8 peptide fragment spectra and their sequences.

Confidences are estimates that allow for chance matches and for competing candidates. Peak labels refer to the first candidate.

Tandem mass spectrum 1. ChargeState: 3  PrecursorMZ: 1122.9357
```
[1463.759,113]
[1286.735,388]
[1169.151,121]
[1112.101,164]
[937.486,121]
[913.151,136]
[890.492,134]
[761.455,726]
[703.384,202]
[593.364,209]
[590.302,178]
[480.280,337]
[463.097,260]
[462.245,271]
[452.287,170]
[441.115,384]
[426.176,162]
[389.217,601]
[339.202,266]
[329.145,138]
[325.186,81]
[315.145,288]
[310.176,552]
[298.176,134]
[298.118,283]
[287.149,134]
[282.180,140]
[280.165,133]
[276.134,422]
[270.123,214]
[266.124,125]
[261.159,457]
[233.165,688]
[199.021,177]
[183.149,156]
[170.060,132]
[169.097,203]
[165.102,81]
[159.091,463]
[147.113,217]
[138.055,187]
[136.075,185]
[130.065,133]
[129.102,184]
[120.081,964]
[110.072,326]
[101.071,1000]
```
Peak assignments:
| m/z | ion |
|---|---|
| 147.113 | y1 |
| 310.176 | y2 |
| 480.280 | y4 |
| 593.364 | y5 |
| 761.455 | y7 |
| 890.492 | y8 |
| 1286.735 | y12 |
| 1112.101 | y21++ |
| 261.159 | b2 |
| 389.217 | b3 |
| 129.102 | y1-H2O |
| 1463.759 | b27-H2O++ |
| 233.165 | a2 |
| 169.097 | int. PA |
| 266.124 | int. HQ |
| 276.134 | int. FQ |
| 280.165 | int. PLS-H2O |
| 282.180 | int. PAL |
| 287.149 | int. QW-CO |
| 298.176 | int. PLS |
| 315.145 | int. QW |
| 325.186 | int. LPGG |
| 329.145 | int. NVD |
| 339.202 | int. PALG |
| 452.287 | int. PALGI |
| 462.245 | int. PGGLH |
| 590.302 | int. PGGLHQ |
| 101.071 | Imm-Q |
| 110.072 | Imm-H |
| 120.081 | Imm-F |
| 136.075 | Imm-Y |
| 159.091 | Imm-W |
Best candidate: IFQWQNVDLPGGLHQLSFPLSVEPALGIYK
P(correct): 0.90
Modified residues: none
Monoisotopic mass: 3365.7812 Da
Order not fixed by the main ion series: I1-F2, W4-L9, P10-F18, P19-V22, P24-A25, G27-I28

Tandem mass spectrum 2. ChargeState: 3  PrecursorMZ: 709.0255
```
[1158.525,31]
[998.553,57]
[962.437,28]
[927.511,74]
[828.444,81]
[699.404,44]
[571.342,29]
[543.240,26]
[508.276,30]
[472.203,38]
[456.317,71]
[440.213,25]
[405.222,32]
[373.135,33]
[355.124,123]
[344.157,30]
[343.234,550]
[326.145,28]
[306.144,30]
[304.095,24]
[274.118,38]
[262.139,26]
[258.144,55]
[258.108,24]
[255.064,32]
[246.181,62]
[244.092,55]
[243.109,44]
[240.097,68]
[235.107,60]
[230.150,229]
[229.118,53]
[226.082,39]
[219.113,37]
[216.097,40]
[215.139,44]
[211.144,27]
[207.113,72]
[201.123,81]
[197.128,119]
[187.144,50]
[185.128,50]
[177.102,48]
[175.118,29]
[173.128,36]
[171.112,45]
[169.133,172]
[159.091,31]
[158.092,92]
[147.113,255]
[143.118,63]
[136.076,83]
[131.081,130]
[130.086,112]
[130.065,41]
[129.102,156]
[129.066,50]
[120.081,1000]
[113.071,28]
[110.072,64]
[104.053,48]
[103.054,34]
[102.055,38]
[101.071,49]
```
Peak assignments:
| m/z | ion |
|---|---|
| 147.113 | y1 |
| 246.181 | y2 |
| 343.234 | y3 |
| 456.317 | y4 |
| 571.342 | y5 |
| 699.404 | y6 |
| 828.444 | y7 |
| 927.511 | y8 |
| 998.553 | y9 |
| 215.139 | b2 |
| 129.102 | y1-H2O |
| 130.086 | y1-NH3 |
| 197.128 | b2-H2O |
| 440.213 | b4-NH3 |
| 962.437 | b9-H2O |
| 187.144 | a2 |
| 143.118 | int. AV-CO |
| 171.112 | int. AV |
| 201.123 | int. VE-CO |
| 207.113 | int. FS-CO |
| 211.144 | int. IP |
| 216.097 | int. TN |
| 219.113 | int. FA |
| 229.118 | int. VE |
| 235.107 | int. FS |
| 240.097 | int. EQ-H2O |
| 243.109 | int. NQ |
| 244.092 | int. QD |
| 258.108 | int. EQ |
| 306.144 | int. SFA |
| 326.145 | int. TNQ-H2O |
| 344.157 | int. TNQ |
| 355.124 | int. EQD-H2O |
| 373.135 | int. EQD |
| 472.203 | int. VEQD |
| 101.071 | Imm-Q |
| 102.055 | Imm-E |
| 104.053 | Imm-M |
| 120.081 | Imm-F |
Best candidate: LTNQTMGFSFAVEQDIPVK
P(correct): 0.99
Modified residues: none
Monoisotopic mass: 2124.0561 Da
Order not fixed by the main ion series: L1-T2, N3-F10

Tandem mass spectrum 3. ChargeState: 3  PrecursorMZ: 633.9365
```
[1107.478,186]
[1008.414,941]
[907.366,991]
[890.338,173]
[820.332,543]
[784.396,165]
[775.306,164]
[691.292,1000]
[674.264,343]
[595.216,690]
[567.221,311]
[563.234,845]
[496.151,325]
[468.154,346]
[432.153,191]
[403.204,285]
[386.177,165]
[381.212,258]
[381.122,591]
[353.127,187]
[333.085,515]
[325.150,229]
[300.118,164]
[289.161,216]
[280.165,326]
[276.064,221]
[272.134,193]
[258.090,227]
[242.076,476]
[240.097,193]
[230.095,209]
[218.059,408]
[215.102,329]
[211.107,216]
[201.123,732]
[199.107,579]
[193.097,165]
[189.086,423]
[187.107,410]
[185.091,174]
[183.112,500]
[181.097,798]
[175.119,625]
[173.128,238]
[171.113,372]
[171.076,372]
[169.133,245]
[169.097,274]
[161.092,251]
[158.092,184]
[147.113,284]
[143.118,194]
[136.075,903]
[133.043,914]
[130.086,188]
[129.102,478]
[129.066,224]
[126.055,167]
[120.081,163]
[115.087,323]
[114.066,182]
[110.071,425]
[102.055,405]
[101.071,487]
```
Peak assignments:
| m/z | ion |
|---|---|
| 175.119 | y1 |
| 289.161 | y2 |
| 403.204 | y3 |
| 563.234 | y4 |
| 691.292 | y5 |
| 820.332 | y6 |
| 907.366 | y7 |
| 1008.414 | y8 |
| 1107.478 | y9 |
| 215.102 | b2 |
| 432.153 | b4 |
| 595.216 | b5 |
| 158.092 | y1-NH3 |
| 272.134 | y2-NH3 |
| 386.177 | y3-NH3 |
| 890.338 | y7-NH3 |
| 674.264 | b6-H2O |
| 775.306 | b7-H2O |
| 187.107 | a2 |
| 567.221 | a5 |
| 333.085 | int. DC[+57.0215]G |
| 381.122 | int. C[+57.0215]GY |
| 496.151 | int. DC[+57.0215]GY |
| 101.071 | Imm-Q |
| 102.055 | Imm-E |
| 133.043 | Imm-C(cam) |
| 136.075 | Imm-Y |
Best candidate: VDC[+57.0215]GYPTVTSEQC[+57.0215]NNR
P(correct): 0.99
Modified residues: carbamidomethylation on C3 and carbamidomethylation on C13
Monoisotopic mass: 1898.7887 Da
Protein match: Trefoil factor 3 (Tff3, Q03191)
Protein positions: 41-56
Organism: Rattus norvegicus
Order not fixed by the main ion series: V1-D2, C3-G4, P6-T7

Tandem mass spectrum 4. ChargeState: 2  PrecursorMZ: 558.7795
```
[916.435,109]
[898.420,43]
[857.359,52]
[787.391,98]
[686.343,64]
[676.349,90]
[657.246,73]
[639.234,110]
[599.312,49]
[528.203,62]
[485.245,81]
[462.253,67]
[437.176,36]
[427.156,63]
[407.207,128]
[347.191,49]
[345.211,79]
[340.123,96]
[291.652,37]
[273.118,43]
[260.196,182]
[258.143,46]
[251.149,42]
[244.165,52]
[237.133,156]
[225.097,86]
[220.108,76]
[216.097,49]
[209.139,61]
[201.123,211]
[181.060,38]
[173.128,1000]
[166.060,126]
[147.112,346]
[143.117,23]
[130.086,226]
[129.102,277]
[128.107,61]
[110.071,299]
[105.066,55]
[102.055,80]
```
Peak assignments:
| m/z | ion |
|---|---|
| 147.112 | y1 |
| 260.196 | y2 |
| 462.253 | y4 |
| 599.312 | y5 |
| 686.343 | y6 |
| 787.391 | y7 |
| 916.435 | y8 |
| 201.123 | b2 |
| 857.359 | b8 |
| 129.102 | y1-H2O |
| 130.086 | y1-NH3 |
| 898.420 | y8-H2O |
| 173.128 | a2 |
| 225.097 | int. SH |
| 340.123 | int. HSD |
| 427.156 | int. SHSD |
| 102.055 | Imm-E |
| 110.071 | Imm-H |
Best candidate: SLETSHSDIK
P(correct): 0.99
Modified residues: none
Monoisotopic mass: 1115.5459 Da
Protein match: Leukemia inhibitory factor receptor (Lifr, O70535)
Protein positions: 771-780
Organism: Rattus norvegicus
Order not fixed by the main ion series: S1-L2, S7-D8

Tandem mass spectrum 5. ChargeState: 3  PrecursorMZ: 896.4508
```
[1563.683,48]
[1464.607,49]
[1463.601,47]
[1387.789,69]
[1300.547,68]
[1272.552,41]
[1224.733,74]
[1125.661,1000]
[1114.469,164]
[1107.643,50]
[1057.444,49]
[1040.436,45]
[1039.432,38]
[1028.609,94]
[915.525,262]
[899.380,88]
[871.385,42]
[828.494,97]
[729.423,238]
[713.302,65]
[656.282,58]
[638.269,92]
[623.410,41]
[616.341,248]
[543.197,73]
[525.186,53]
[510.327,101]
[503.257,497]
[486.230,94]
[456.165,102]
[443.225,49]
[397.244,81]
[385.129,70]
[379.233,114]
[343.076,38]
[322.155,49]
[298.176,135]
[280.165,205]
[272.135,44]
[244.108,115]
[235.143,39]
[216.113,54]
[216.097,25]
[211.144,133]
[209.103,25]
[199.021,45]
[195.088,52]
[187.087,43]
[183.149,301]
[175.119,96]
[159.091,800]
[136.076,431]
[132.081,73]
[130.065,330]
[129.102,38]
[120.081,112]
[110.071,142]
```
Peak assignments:
| m/z | ion |
|---|---|
| 175.119 | y1 |
| 503.257 | y5 |
| 616.341 | y6 |
| 729.423 | y7 |
| 828.494 | y8 |
| 915.525 | y9 |
| 1028.609 | y10 |
| 1125.661 | y11 |
| 1224.733 | y12 |
| 1387.789 | y13 |
| 385.129 | b3 |
| 456.165 | b4 |
| 543.197 | b5 |
| 656.282 | b6 |
| 713.302 | b7 |
| 899.380 | b8 |
| 1057.444 | b10 |
| 1114.469 | b11 |
| 1300.547 | b12 |
| 1463.601 | b13 |
| 486.230 | y5-NH3 |
| 1107.643 | y11-H2O |
| 525.186 | b5-H2O |
| 638.269 | b6-H2O |
| 1039.432 | b10-H2O |
| 871.385 | a8 |
| 1272.552 | a12 |
| 183.149 | int. PL-CO |
| 209.103 | int. HA |
| 211.144 | int. PL |
| 216.097 | int. SAG |
| 216.113 | int. GW-CO |
| 244.108 | int. GW |
| 280.165 | int. PLS-H2O |
| 298.176 | int. PLS |
| 397.244 | int. VPLS |
| 510.327 | int. PLSVL |
| 623.410 | int. PLSVLL |
| 110.071 | Imm-H |
| 136.076 | Imm-Y |
| 159.091 | Imm-W |
| 1040.436 | b10-H2O iso1 |
| 1464.607 | b13 iso1 |
Best candidate: SC[+57.0215]HASLGWSAGWYVPLSVLLPSGSR
P(correct): 0.99
Modified residues: carbamidomethylation on C2
Monoisotopic mass: 2686.3326 Da
Order not fixed by the main ion series: S1-H3, S9-A10, P21-S24

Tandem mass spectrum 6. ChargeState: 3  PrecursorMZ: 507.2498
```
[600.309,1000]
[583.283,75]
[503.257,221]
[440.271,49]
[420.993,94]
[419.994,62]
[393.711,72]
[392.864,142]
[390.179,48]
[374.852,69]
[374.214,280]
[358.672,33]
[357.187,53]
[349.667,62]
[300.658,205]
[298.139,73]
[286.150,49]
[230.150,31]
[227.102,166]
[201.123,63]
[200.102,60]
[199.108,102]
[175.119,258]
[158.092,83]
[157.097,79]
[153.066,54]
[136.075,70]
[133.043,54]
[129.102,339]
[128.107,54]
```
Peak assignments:
| m/z | ion |
|---|---|
| 175.119 | y1 |
| 374.214 | y3 |
| 503.257 | y4 |
| 600.309 | y5 |
| 300.658 | y5++ |
| 157.097 | b2 |
| 158.092 | y1-NH3 |
| 286.150 | y2-NH3 |
| 357.187 | y3-NH3 |
| 583.283 | y5-NH3 |
| 129.102 | a2 |
| 230.150 | a3 |
| 199.108 | int. PE-CO |
| 200.102 | int. AQ |
| 227.102 | int. PE |
| 298.139 | int. PEA |
| 390.179 | int. TKC[+57.0215] |
| 133.043 | Imm-C(cam) |
Best candidate: VGTKC[+57.0215]C[+57.0215]TLPEAQR
P(correct): 0.90
Modified residues: carbamidomethylation on C5 and carbamidomethylation on C6
Monoisotopic mass: 1518.7283 Da
Protein match: Albumin (Alb, P02770)
Protein positions: 457-469
Organism: Rattus norvegicus
Order not fixed by the main ion series: V1-G2, T3-L8, A11-Q12

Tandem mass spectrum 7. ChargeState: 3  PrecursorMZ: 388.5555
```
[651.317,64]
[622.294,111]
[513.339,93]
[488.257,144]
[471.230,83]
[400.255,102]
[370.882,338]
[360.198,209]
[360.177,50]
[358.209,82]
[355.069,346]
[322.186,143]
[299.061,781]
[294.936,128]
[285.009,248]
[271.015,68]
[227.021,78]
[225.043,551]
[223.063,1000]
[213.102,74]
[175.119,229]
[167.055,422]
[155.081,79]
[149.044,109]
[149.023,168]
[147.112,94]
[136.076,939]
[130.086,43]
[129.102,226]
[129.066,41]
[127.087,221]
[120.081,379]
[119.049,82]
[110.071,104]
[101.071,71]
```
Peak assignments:
| m/z | ion |
|---|---|
| 175.119 | y1 |
| 360.198 | y3 |
| 488.257 | y4 |
| 651.317 | y5 |
| 400.255 | b4 |
| 513.339 | b5 |
| 471.230 | y4-NH3 |
| 101.071 | Imm-Q |
| 136.076 | Imm-Y |
Best candidate: KATVLYQGQR
P(correct): 0.99
Modified residues: none
Monoisotopic mass: 1162.6459 Da
Protein match: Beta-2-glycoprotein 1 (Apoh, P26644)
Protein positions: 222-231
Organism: Rattus norvegicus
Order not fixed by the main ion series: K1-V4, G8-Q9

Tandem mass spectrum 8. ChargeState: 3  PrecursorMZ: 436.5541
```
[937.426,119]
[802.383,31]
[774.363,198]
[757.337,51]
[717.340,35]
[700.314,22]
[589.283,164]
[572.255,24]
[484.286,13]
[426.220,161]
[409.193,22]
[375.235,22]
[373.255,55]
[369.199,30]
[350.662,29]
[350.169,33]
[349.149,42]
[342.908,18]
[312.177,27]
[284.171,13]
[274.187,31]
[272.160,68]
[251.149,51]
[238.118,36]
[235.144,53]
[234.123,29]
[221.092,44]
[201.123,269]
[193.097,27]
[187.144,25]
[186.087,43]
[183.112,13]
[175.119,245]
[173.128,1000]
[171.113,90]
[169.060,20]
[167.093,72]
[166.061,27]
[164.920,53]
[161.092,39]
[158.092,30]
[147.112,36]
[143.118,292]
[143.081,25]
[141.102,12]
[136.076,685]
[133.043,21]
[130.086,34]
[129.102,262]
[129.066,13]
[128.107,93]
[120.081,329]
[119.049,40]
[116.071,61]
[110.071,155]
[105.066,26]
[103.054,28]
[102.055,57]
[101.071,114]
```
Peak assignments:
| m/z | ion |
|---|---|
| 175.119 | y1 |
| 312.177 | y2 |
| 369.199 | y3 |
| 426.220 | y4 |
| 589.283 | y5 |
| 717.340 | y6 |
| 774.363 | y7 |
| 937.426 | y8 |
| 201.123 | b2 |
| 272.160 | b3 |
| 158.092 | y1-NH3 |
| 409.193 | y4-NH3 |
| 572.255 | y5-NH3 |
| 700.314 | y6-NH3 |
| 350.662 | y6-NH3++ |
| 757.337 | y7-NH3 |
| 183.112 | b2-H2O |
| 173.128 | a2 |
| 143.118 | int. AV-CO |
| 171.113 | int. AV |
| 186.087 | int. GQ |
| 193.097 | int. YG-CO |
| 221.092 | int. YG |
| 349.149 | int. YGQ |
| 101.071 | Imm-Q |
| 110.071 | Imm-H |
| 136.076 | Imm-Y |
Best candidate: SIAVYGQYGGHR
P(correct): 0.99
Modified residues: none
Monoisotopic mass: 1306.6418 Da
Protein match: Complement component C7 (C7, A0ABK0M8W6)
Protein positions: 30-41
Organism: Rattus norvegicus
Order not fixed by the main ion series: S1-I2

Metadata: The sample material stems from Rattus norvegicus. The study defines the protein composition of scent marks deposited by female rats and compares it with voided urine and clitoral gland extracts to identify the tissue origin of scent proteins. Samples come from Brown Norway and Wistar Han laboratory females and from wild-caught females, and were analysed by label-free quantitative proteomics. Digest: trypsin.